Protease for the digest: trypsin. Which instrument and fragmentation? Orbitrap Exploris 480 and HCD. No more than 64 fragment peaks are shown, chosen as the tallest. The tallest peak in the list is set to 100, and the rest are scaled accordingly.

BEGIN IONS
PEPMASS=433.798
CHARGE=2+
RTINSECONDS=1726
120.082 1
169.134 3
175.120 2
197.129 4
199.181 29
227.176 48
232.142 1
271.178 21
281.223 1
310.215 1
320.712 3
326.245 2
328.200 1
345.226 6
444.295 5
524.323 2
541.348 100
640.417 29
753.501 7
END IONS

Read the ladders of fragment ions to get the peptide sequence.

Precursor at m/z 433.798 and 2+, hence neutral mass 865.581 Da.

y series | from C-terminus | start H2O + H+ (19.018):
y1 175.120: +156.102 = R
y2 232.142: +57.022 = G
y3 345.226: +113.084 = L/I
y4 444.295: +99.069 = V
y5 541.348: +97.053 = P
y6 640.417: +99.069 = V
y7 753.501: +113.084 = L/I
What remains between the final y ion and the whole peptide (MH+)? 113.09 = L/I

b series read N-terminus first; origin at a proton (1.007):
b2 227.176: +226.169 = a gap consistent with L/I + L/I
b3 326.245: +99.069 = V

This spectrum was matched to ILVPVIGR, which has a computed mass of 865.575 Da. The ladders do not distinguish L from I.

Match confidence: near certain
Peak annotations: {"y1": 175.120, "y2": 232.142, "y3": 345.226, "y4": 444.295, "y5": 541.348, "y5(2+)": 271.178, "y6": 640.417, "y6(2+)": 320.712, "y7": 753.501, "b2": 227.176, "b3": 326.245, "y3-17": 328.200, "y5-17": 524.323, "a2": 199.181, "int VP-28": 169.134, "int VP": 197.129, "int LVP": 310.215}